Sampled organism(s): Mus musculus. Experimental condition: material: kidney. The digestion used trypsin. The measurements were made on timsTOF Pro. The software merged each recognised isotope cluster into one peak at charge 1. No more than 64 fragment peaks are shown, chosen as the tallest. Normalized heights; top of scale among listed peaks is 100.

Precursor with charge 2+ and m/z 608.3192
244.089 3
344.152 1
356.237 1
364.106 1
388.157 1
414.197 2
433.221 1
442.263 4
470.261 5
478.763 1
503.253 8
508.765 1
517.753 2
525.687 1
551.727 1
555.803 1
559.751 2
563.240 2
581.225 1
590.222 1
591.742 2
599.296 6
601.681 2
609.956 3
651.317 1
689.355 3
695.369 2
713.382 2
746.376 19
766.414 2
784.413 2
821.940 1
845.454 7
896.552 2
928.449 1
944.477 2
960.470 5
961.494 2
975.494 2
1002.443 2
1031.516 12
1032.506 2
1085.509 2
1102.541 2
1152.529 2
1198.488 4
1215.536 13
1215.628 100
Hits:
1. LAADVGK(cm)AGAER, medium, 75%
Precursor neutral mass: 1214.624 Da
Peak labels:
a(5) 442.263
b(5) 470.261
y(5) 503.253
y(6) 689.355
b(7)-18 695.369
b(7) 713.382
y(7) 746.376
b(8)-18 766.414
b(8) 784.413
y(8) 845.454
y(9) 960.470
y(10) 1031.516
y(11)-17 1085.509
y(11) 1102.541
prec 1215.628